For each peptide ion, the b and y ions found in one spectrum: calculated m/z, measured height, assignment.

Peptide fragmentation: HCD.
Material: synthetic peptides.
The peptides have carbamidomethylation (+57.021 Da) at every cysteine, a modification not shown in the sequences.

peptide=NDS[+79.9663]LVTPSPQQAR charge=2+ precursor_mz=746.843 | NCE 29
175.119 3 [y1]; 230.077 5 [b2]; 246.156 2 [y2]; 374.215 2 [y3]; 392.209 4 [y7^2+]; 397.076 6 [b3]; 442.733 4 [y8^2+]; 510.160 3 [b4]; 599.326 10 [y5]; 609.228 5 [b5];
686.358 4 [y6]; 710.276 2 [b6]; 783.411 100 [y7]; 884.458 85 [y8]; 983.527 23 [y9]; 1096.611 7 [y10]

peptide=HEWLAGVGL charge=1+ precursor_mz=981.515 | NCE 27
267.109 26 [b2]; 453.188 49 [b3]; 566.272 65 [b4]; 637.309 58 [b5]; 694.331 46 [b6]; 715.414 18 [y7]; 793.399 100 [b7]; 850.421 26 [b8]

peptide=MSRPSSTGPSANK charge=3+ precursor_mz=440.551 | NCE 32
147.113 40 [y1]; 258.642 91 [y5^2+]; 261.156 51 [y2]; 287.153 12 [y6^2+]; 332.193 32 [y3]; 375.181 20 [b3]; 419.225 89 [y4]; 516.278 93 [y5]; 559.266 45 [b5]; 573.299 79 [y6];
594.802 100 [y12^2+]; 646.298 38 [b6]; 674.347 15 [y7]; 747.345 17 [b7]; 804.367 54 [b8]; 945.464 19 [y10]